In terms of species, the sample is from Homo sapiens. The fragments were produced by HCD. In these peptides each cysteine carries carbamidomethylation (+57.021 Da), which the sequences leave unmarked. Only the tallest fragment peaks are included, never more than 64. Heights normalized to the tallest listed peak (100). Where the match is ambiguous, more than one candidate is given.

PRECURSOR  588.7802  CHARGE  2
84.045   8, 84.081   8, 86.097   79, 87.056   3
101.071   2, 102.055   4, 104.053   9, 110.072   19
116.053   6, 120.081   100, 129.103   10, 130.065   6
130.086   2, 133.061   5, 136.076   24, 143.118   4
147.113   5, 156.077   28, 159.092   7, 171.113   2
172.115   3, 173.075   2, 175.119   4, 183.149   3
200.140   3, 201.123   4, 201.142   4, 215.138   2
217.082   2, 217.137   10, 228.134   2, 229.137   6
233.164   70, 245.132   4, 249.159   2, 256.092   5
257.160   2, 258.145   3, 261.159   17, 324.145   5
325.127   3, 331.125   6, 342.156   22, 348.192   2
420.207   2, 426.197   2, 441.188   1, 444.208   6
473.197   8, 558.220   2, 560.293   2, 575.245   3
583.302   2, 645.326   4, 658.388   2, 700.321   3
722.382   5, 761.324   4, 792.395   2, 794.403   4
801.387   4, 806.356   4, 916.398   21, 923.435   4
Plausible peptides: {"FLSENLMWH": "99%"}
Mods: none; Intensity explained: 74%; Protein match: Nck-associated protein 1-like (NCKAP1L, P55160); Protein positions: 851-859; Protein's organism: Homo sapiens; Observed mass: 1175.546 Da
Fragment ions: imm E-H2O at 84.045 | imm L/I at 86.097 | imm N at 87.056 | imm E at 102.055 | imm M at 104.053 | imm H at 110.072 | imm F at 120.081 | y1 at 156.077 | imm W at 159.092 | internal NL-CO at 200.140 | internal LS at 201.123 | internal SE at 217.082 | internal LM-CO at 217.137 | internal NL at 228.134 | a2 at 233.164 | internal LM at 245.132 | b2 at 261.159 | y2-H2O at 324.145 | internal SEN at 331.125 | y2 at 342.156 | b3 at 348.192 | internal LSEN at 444.208 | y3 at 473.197 | y5 at 700.321 | y7 at 916.398